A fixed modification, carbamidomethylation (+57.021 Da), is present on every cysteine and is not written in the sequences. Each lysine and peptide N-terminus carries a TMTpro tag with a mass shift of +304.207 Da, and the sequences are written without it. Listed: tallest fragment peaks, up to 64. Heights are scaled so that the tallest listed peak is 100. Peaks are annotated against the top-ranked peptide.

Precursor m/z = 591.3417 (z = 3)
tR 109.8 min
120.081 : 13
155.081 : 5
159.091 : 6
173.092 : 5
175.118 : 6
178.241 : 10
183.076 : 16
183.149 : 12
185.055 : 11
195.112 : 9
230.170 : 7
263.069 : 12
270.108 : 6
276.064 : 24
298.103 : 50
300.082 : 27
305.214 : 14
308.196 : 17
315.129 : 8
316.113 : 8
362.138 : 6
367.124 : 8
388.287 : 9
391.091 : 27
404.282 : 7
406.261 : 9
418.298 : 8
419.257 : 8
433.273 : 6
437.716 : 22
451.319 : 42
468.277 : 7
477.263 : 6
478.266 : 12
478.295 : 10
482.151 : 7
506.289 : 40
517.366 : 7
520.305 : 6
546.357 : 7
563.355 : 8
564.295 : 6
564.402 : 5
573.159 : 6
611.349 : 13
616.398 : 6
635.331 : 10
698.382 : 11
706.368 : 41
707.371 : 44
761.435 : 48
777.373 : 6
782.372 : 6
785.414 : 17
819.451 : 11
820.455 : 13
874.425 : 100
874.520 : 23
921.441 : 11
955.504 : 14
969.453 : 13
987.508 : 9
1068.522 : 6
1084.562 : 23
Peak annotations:
305.214	tag ion
418.298	b1
451.319	y1
506.289	y6++
517.366	b2
611.349	y2
698.382	y3
761.435	b4
785.414	y4
874.520	b5
Proposed sequence: LVEDILSSCK
Confidence in the match: 0.99
Precursor error: -0.8 ppm; Explained intensity: 23%; Backbone bonds with an ion: 8 of 9; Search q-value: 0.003; Precursor neutral mass: 1771.003 Da; Residues the ladder does not order: E3-D4

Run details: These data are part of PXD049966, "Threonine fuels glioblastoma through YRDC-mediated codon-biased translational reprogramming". The sample was prepared from Homo sapiens. Protease: trypsin. Instrument: Orbitrap Fusion Lumos (fragmentation by HCD).